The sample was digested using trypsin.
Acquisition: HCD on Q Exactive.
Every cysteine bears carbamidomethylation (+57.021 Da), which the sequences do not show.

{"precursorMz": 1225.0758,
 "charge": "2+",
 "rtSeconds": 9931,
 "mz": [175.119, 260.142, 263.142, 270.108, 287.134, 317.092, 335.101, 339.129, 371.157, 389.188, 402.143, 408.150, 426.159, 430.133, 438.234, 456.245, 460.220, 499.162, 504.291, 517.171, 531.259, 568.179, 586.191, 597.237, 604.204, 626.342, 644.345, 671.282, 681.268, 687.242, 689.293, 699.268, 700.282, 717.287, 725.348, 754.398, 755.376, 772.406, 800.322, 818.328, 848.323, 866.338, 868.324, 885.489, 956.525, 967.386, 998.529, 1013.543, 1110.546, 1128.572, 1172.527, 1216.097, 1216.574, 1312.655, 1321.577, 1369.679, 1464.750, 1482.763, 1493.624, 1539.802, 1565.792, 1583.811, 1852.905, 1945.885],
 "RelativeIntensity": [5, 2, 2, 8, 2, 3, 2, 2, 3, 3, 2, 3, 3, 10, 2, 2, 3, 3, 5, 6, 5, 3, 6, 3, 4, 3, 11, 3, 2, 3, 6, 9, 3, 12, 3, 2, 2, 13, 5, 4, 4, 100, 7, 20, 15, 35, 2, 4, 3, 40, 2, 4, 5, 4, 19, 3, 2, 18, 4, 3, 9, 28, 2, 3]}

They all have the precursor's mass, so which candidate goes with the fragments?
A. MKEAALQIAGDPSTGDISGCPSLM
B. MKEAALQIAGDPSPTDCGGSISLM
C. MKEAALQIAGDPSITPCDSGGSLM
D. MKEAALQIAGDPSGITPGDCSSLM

(D)
Match counts for b and y ions: 14 for A, 14 for B, 14 for C and 21 for D.

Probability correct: 0.99
Annotation: y2+ at 263.14, y5+ at 597.24, y8+ at 866.34, y9+ at 967.39, y13+ at 1321.58, y15+ at 1493.62, b2+ at 260.14, b3+ at 389.19, b4+ at 460.22, b5+ at 531.26, b6+ at 644.35, b7+ at 772.41, b8+ at 885.49, b9+ at 956.53, b10+ at 1013.54, b11+ at 1128.57, b13+ at 1312.66, b14+ at 1369.68, b15+ at 1482.76, b16+ at 1583.81, b19+ at 1852.91, y8-H2O+ at 848.32, b7-H2O+ at 754.40, b7-NH3+ at 755.38, b15-H2O+ at 1464.75, b16-H2O+ at 1565.79, internal-GDP at 270.11, internal-CSS-H2O at 317.09, internal-CSS at 335.10, internal-TPGD at 371.16, internal-PSGIT at 456.25, internal-PGDCS at 517.17, internal-PGDCSS at 604.20